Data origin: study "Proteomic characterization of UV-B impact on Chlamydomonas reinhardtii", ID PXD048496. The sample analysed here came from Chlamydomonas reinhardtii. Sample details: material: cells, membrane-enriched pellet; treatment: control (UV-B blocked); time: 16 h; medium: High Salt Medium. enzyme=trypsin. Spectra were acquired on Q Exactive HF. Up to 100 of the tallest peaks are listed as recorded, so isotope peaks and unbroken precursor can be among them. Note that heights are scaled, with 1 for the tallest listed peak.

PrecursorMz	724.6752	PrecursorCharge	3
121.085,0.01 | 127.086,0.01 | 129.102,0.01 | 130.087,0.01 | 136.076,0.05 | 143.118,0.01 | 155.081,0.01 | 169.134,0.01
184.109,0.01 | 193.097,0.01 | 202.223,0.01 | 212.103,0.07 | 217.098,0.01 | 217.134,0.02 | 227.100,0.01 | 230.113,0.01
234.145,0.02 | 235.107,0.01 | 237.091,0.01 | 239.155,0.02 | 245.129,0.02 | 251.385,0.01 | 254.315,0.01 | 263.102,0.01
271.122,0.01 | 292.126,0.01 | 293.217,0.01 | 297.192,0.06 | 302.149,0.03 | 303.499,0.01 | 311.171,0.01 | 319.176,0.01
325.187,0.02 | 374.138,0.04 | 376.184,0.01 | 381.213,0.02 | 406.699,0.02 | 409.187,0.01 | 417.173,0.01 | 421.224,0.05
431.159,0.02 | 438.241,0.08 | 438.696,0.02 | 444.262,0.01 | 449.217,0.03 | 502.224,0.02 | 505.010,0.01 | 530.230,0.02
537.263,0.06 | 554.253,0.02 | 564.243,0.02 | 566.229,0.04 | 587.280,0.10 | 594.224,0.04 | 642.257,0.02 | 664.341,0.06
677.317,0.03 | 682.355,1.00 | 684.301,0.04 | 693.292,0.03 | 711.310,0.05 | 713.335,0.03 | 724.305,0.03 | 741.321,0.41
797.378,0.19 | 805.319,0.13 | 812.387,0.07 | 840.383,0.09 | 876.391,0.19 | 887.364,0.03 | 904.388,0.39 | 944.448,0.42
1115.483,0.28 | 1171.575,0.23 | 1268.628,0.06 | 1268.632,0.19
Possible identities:
#1 VPNPEM[+15.9949]GYPGGIFDPFGFSK, probability 98%
Modified residues: oxidation on M6
Mass error: +0.2 ppm
Share of listed intensity explained: 83%
Bonds covered: 12 of 19
Ions assigned:
| m/z | ion |
|---|---|
| 127.086 | internal PG-CO |
| 129.102 | y1-H2O |
| 130.087 | y1-NH3 |
| 136.076 | Imm-Y |
| 155.081 | internal PG |
| 169.134 | a2 |
| 184.109 | internal PN-CO |
| 212.103 | internal PN |
| 217.098 | internal FS-H2O |
| 217.134 | internal PF-CO |
| 234.145 | y2 |
| 235.107 | internal FS |
| 245.129 | internal PF |
| 263.102 | internal FD |
| 302.149 | internal PFG |
| 311.171 | b3 |
| 325.187 | internal PGGI |
| 374.138 | internal PEM[+15.9949] |
| 376.184 | internal IFD |
| 381.213 | y3 |
| 417.173 | internal DPFG |
| 431.159 | internal PEM[+15.9949]G |
| 449.217 | internal PFGF |
| 537.263 | b5 |
| 587.280 | internal PGGIFD |
| 594.224 | internal PEM[+15.9949]GY |
| 642.257 | internal PNPEM[+15.9949]G |
| 664.341 | y6-H2O |
| 682.355 | y6 |
| 684.301 | b6 |
| 741.321 | b7 |
| 797.378 | y7 |
| 840.383 | b8-CH4SO |
| 876.391 | a8 |
| 887.364 | b8-NH3 |
| 904.388 | b8 |
| 944.448 | y8 |
| 1115.483 | b11 |
| 1171.575 | y11 |
| 1268.632 | y12 |